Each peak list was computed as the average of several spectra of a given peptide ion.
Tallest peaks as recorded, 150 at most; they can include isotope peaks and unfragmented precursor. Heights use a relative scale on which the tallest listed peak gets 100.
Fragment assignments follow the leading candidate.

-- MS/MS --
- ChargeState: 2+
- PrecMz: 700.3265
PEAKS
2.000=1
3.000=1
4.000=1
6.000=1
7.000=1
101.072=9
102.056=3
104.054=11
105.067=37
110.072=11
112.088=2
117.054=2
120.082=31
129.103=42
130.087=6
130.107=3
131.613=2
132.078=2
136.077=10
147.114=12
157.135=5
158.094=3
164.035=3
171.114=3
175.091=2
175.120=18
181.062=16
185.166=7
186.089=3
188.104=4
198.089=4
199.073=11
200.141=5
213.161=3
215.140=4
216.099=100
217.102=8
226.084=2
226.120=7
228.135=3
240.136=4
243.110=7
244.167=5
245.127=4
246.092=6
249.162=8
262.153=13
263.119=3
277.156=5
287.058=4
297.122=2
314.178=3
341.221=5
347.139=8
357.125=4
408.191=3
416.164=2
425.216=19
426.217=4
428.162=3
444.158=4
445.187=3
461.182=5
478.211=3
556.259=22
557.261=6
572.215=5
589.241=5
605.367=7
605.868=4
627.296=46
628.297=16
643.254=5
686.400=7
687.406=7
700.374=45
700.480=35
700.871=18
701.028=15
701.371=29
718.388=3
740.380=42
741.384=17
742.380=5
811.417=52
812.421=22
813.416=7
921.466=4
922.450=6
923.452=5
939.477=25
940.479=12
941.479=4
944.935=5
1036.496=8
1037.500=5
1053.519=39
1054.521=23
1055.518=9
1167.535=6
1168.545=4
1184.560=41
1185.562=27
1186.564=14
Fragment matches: y1 +R = 175.12; y2 +S = 262.15; y3 +Y = 425.22; y4 +M = 556.26; y5 +A = 627.30; y6 +L = 740.38; y7 +A = 811.42; y8 +Q = 939.48; y9 +N = 1053.52; y10 +M = 1184.56; b2 +SQ = 216.10; b3 +M = 347.14; b4 +N = 461.18; b5 +Q = 589.24; y1-NH3 = 158.09; y2-NH3 = 245.13; y3-NH3 = 408.19; y8-H2O = 921.47; y8-NH3 = 922.45; y9-NH3 = 1036.50; y10-NH3 = 1167.54; b2-H2O = 198.09; b2-NH3 = 199.07; b4-NH3 = 444.16; b5-NH3 = 572.22; b6-NH3 = 643.25; a2 = 188.10; NQ internal = 243.11; MN internal = 246.09; MNQA internal = 445.19; imm(Q) = 101.07; imm(M) = 104.05; imm(R-NH3) = 112.09; imm(Y) = 136.08; b2+i = 217.10; y3+i = 426.22; y4+i = 557.26; y5+i = 628.30; y6+i = 741.38; y6+2i = 742.38; y7+i = 812.42; y7+2i = 813.42; y8-NH3+i = 923.45; y8+i = 940.48; y8+2i = 941.48; y9-NH3+i = 1037.50; y9+i = 1054.52; y9+2i = 1055.52; y10-NH3+i = 1168.55; y10+i = 1185.56; y10+2i = 1186.56
Sequence: SQMNQALAMYSR (confidence 99%)
Mods: none
Monoisotopic mass: 1398.6384 Da
Order not fixed by the main ion series: S1-Q2

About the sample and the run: The sample comes from Escherichia coli. Which fragmentation method? HCD.